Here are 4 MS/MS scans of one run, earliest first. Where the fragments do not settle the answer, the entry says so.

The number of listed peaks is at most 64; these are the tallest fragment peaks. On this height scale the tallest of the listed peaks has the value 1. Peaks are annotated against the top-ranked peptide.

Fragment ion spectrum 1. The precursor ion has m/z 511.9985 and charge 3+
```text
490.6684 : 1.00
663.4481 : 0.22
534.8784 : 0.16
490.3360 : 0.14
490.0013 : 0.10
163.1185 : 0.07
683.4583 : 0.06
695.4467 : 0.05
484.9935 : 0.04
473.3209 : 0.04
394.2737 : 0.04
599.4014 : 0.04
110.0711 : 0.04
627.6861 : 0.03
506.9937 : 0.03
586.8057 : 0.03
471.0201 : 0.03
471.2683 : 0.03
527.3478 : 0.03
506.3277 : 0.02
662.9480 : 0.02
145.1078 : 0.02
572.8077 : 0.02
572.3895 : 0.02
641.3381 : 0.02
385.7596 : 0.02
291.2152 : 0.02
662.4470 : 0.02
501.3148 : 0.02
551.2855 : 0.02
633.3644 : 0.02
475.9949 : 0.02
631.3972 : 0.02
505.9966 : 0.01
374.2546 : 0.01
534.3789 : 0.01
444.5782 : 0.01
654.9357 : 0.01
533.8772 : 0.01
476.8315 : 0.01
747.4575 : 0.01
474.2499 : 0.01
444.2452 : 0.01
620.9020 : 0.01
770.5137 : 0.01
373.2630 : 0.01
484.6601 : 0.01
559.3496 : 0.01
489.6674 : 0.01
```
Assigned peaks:
490.6684: prec-64^3
490.3360: b6-18^2
683.4583: y5-64
473.3209: y3-64
394.2737: b4^2
527.3478: y8-64^2
506.3277: prec-17^3
145.1078: intact tag
385.7596: b4-17^2
291.2152: y1
633.3644: y4-17
505.9966: prec-18^3
374.2546: y2-64
747.4575: y5
770.5137: b4-17
559.3496: y8^2
Peptide call: [iTRAQ4plex]-K[iTRAQ4plex]LTRPLVM[Oxidation]K[iTRAQ4plex]
Conf.: high, 90%
Formula: C61[13C]9H128N17[15N]3O15S | From protein: Copine-3 (CPNE3, O75131) | Location: 110-118

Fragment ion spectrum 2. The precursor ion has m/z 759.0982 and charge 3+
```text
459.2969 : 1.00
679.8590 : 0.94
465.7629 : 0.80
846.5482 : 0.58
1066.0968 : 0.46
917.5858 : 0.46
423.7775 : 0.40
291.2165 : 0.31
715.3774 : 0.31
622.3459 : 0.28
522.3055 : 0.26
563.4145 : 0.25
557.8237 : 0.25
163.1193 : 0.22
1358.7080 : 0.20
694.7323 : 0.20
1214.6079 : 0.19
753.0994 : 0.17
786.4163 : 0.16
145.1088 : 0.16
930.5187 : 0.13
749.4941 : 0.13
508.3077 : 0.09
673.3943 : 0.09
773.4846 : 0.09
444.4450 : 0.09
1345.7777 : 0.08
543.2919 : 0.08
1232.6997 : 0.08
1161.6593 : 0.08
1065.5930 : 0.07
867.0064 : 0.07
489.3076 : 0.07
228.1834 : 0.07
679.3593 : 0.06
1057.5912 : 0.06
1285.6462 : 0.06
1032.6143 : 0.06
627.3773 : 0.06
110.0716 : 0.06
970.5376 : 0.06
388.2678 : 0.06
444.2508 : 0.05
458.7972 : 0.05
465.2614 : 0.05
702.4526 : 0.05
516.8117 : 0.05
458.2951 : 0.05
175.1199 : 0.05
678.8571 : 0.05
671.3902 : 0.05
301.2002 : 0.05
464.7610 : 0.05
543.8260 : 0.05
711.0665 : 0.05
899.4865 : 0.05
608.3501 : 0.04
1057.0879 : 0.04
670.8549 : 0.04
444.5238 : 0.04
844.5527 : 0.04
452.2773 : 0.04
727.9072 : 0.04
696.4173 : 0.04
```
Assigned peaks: no assignments
Peptide call: no confident match

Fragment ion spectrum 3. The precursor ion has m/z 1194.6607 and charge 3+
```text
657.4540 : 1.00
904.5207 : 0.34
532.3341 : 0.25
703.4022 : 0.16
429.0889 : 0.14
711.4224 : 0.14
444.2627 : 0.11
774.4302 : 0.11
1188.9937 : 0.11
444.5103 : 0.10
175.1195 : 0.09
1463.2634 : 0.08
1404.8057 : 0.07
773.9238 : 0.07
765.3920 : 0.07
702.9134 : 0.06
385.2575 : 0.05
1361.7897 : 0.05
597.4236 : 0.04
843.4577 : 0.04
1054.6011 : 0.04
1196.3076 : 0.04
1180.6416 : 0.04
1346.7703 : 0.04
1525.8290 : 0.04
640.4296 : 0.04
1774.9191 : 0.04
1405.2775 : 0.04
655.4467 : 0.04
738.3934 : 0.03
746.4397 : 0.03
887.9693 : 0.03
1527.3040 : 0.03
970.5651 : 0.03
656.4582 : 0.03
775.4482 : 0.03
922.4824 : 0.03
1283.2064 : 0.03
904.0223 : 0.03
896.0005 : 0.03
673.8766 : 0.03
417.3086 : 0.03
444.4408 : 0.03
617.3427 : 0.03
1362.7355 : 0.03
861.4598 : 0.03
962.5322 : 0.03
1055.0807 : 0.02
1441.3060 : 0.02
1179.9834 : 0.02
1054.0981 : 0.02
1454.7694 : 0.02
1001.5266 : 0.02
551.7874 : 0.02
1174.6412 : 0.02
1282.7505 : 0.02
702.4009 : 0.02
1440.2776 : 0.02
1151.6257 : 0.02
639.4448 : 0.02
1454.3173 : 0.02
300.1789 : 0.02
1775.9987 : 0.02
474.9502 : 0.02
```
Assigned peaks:
657.4540: y4
904.5207: y14^2
532.3341: b2
703.4022: b4
711.4224: y11^2
774.4302: b5
1188.9937: prec-17^3
175.1195: y1
1463.2634: b25^2
1404.8057: y11-17
773.9238: b13^2
765.3920: b13-17^2
702.9134: y11-17^2
385.2575: y3
843.4577: b6-18
1054.6011: y17^2+i
1346.7703: b11
1525.8290: y27^2
640.4296: y4-17
1774.9191: b15
738.3934: b12^2
746.4397: a5
887.9693: b15^2
970.5651: y7
896.0005: y14-17^2
673.8766: b11^2
417.3086: b1
617.3427: b10^2
861.4598: b6
1054.0981: y17^2
1454.7694: b25-17^2
1001.5266: b8-18
551.7874: b9-18^2
1440.2776: y25^2
639.4448: y4-18
Peptide call: [iTRAQ4plex]-K[iTRAQ4plex]DGNASGTTLLEALDC[Carbamidomethyl]ILPPTRPTDK[iTRAQ4plex]PLR
Conf.: very high, 99%
Formula: C147[13C]9H265N42[15N]3O48S

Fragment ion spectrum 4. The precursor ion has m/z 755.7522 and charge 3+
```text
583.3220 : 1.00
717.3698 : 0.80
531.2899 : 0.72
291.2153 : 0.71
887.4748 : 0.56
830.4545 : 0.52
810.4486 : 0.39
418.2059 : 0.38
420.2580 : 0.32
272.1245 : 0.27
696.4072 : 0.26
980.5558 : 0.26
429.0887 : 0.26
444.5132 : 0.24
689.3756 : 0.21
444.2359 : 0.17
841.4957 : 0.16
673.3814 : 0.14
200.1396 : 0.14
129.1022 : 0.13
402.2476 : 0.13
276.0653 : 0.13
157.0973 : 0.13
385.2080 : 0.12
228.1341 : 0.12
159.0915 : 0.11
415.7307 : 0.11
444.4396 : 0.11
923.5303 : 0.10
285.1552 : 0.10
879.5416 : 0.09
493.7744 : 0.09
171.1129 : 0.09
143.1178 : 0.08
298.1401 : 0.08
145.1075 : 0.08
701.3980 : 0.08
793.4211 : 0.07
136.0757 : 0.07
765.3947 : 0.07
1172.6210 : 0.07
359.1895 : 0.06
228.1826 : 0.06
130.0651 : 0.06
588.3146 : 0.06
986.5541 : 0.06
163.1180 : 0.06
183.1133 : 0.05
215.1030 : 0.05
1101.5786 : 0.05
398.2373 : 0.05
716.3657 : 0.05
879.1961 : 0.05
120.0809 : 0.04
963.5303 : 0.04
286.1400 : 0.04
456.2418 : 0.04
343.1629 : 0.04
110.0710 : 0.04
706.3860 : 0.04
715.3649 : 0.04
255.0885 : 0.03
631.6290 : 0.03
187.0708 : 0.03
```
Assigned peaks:
583.3220: y3
717.3698: b5
531.2899: b4
291.2153: y1
887.4748: b7
830.4545: b6
810.4486: y5
418.2059: b3
420.2580: y2
272.1245: int GVD
696.4072: y4
980.5558: y7
689.3756: a5
200.1396: int LN-28
129.1022: int GV-28
402.2476: y2-18
157.0973: int GV
385.2080: int LGVD
228.1341: int LN
159.0915: imm W
923.5303: y6
285.1552: int GLN
171.1129: int LG
143.1178: int LG-28
793.4211: y5-17
136.0757: imm Y
215.1030: int VD
1101.5786: b9
398.2373: int LGLN
963.5303: y7-17
286.1400: int VDA
343.1629: int GVDA
187.0708: int DA
Peptide call: [iTRAQ4plex]-GTDLWLGVDALGLNIYEK[iTRAQ4plex]
Conf.: very high, 99%
Formula: C99[13C]6H165N23[15N]2O30 | From protein: Ezrin (EZR, P15311) | Location: 213-230

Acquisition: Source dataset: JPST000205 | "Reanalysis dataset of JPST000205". The material is from Homo sapiens. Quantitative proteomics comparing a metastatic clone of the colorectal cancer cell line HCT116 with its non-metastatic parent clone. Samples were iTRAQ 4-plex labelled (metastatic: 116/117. iTRAQ 4-plex labelled peptides from HCT116 clones, SCX fractionation, reversed-phase LC-MS/MS on LTQ Orbitrap Velos with HCD (and CID) fragmentation. Sample conditions: strain: HCT116; material: cells; health: colorectal cancer; itraq mix: metastatic clone (116, 117) vs non-metastatic parent clone (114, 115). Peptides were generated by digestion with trypsin. Mass spectrometer used: LTQ Orbitrap Velos.